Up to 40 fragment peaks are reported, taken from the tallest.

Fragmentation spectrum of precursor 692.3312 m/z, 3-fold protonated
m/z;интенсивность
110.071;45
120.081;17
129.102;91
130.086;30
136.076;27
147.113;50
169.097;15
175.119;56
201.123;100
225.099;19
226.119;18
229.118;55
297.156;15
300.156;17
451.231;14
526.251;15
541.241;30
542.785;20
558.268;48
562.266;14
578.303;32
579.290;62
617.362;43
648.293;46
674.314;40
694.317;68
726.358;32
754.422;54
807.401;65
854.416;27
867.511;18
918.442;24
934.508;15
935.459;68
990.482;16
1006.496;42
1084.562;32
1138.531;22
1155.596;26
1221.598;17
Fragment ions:
  175.119 y1
  451.231 y3
  226.119 y3(2+)
  579.290 y4
  694.317 y5
  807.401 y6
  935.459 y7
  1006.496 y8
  1221.598 y10
  558.268 b4
  726.358 b6
  854.416 b7
  562.266 y4-NH3
  918.442 y7-NH3
  541.241 b4-NH3
  526.251 b9-H2O(2+)
  169.097 internal PA
  297.156 internal PAQ
  120.081 imm. F
Matches:
1. KWENPAQNTAQLDQFER | fairly high, 90%
Elemental formula: C90H135N27O30
Error: -7.2 ppm
Backbone bonds with an ion: 10 of 16
Organism: Oryctolagus cuniculus
Precursor neutral mass: 2073.972 Da
Order taken from the database: K1-N4, P5-A6, N8-T9, F15-E16
Likely co-fragmented peptide: DLAGC(+57.02)IHGLSNVK [z=2] - y1 147.113, b2 229.118, b3 300.156, y6 617.362, y7 754.422, y8 867.511, y10 1084.562, b11 1138.531, y11 1155.596

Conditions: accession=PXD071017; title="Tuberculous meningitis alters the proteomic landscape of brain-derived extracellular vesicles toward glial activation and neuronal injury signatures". The sample analysed here came from Oryctolagus cuniculus. Conditions of this sample: material: brain-derived extracellular vesicles. The digestion used trypsin. Measurements were performed with Orbitrap Exploris 240 as the instrument.